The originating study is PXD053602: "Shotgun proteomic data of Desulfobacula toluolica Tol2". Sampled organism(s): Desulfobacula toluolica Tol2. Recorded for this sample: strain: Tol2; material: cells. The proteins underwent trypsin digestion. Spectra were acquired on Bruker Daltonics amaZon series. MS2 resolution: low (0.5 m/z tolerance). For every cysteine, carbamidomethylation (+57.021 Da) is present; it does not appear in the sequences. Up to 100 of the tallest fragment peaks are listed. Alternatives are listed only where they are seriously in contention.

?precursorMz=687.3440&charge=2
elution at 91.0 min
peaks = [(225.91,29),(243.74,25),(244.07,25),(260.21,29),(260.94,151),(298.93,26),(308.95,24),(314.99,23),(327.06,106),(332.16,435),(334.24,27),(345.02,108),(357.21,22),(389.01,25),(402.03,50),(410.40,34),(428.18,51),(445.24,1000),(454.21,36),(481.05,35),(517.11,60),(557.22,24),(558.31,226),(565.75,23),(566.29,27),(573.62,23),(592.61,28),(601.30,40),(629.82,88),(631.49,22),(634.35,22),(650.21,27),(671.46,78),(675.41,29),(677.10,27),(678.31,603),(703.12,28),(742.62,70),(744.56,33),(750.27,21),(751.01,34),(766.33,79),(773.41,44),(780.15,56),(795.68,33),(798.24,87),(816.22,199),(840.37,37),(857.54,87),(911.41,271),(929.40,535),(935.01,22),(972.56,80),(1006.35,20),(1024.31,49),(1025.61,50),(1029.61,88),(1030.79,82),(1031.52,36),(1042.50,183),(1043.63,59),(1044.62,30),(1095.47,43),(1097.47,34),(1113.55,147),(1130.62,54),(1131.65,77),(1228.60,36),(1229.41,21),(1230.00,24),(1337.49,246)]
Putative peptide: N(+0.98)GATGDDALILANK - 99%
Chemical formula: C57H96N16O23
Calculated monoisotopic mass: 1372.6834 Da
Precursor error: -7.3 ppm
Intensity explained: 74%
From protein: DUF4214 domain-containing protein (TOL2_C14170, K0NFB3)
Peak annotations: y2 260.94, y3 332.16, y4 445.24, y5 558.31, y6 671.46, y8 857.54, y9 972.56, y10 1029.61, y11 1130.62, y11(2+) 565.75, y12(2+) 601.30, y13(2+) 629.82, b4 345.02, b5 402.03, b6 517.11, b8 703.12, b9 816.22, b10 929.40, b11 1042.50, b12 1113.55, y4-17 428.18, y8-17 840.37, b4-18 327.06, b9-18 798.24, b10-18 911.41, b12-18 1095.47, p-18(2+) 678.31, b11 M+1 1043.63